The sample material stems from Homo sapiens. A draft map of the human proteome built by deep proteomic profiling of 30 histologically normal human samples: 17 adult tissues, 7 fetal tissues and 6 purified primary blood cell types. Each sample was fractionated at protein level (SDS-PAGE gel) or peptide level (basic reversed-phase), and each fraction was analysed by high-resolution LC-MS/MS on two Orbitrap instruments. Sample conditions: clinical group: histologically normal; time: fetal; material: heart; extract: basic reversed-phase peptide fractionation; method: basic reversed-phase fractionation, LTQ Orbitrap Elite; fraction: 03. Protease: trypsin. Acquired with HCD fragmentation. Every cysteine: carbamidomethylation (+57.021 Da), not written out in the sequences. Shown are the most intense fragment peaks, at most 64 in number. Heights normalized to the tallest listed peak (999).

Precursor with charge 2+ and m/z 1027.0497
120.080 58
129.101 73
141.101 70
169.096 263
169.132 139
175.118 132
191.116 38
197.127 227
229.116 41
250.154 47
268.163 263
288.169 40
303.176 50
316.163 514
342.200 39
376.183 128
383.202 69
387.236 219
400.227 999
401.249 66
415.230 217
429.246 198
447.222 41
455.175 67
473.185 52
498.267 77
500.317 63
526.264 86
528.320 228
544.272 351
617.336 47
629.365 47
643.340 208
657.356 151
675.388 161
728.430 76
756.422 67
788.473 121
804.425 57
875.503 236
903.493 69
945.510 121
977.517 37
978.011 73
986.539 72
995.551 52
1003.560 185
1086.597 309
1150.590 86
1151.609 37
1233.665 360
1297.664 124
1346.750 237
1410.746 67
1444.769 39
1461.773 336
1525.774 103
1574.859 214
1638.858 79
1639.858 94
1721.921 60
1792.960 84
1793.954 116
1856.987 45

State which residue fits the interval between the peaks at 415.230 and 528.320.
Delta = 113.090; match: leucine or isoleucine (L/I) (residue mass 113.084).

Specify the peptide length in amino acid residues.
18 residues long.

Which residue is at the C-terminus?
It is arginine (R).

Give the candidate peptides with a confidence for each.
VPAFLDLFM[+15.9949]QSLFKPGAR
Chance of being right: 99%
Alternative assignments: none in contention

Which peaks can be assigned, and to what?
y4 at 400.227, PAF internal at 316.163, y11-CH4SO at 1233.665, PAFLD internal at 544.272, y13-CH4SO at 1461.773, y10-CH4SO at 1086.597, PA internal at 169.096, b3 at 268.163, y12-CH4SO at 1346.750, y8 at 875.503, b5 at 528.320, b2 at 197.127, a4 at 387.236, b4 at 415.230, y14-CH4SO at 1574.859, b6 at 643.340, PAFL internal at 429.246, y9 at 1003.560, y6 at 675.388, PAFLDL internal at 657.356, a2 at 169.132, y1 at 175.118, FLD internal at 376.183, y11 at 1297.664, y7 at 788.473, y17-CH4SO++ at 945.510, y16-CH4SO isotope at 1793.954, b13 at 1525.774, y14 isotope at 1639.858, y10 at 1150.590, y16-CH4SO at 1792.960, y14 at 1638.858, a7 at 728.430, y17++ isotope at 978.011, y9-NH3 at 986.539, PA-CO internal at 141.101, y4-NH3 at 383.202, b8 at 903.493, y12 at 1410.746, b7 at 756.422, a5 at 500.317, y15-CH4SO at 1721.921, F immonium at 120.080, y3 at 303.176, b3-H2O at 250.154, LD internal at 229.116, AFLD internal at 447.222, LDL internal at 342.200, y17++ at 977.517

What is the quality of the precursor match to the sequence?
By calculation the m/z is 1027.0506, which means an error of -0.9 ppm.

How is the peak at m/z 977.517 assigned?
The peak at m/z 977.517 comes from y17++, that is, the last 17 residues (PAFLDLFMQSLFKPGAR), charge 2+.

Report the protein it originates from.
Negative elongation factor C/D (NELFCD, Q8IXH7), residues 330 to 347.

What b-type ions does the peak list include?
b2, b3, b4, b5, b6, b7, b8 and b13.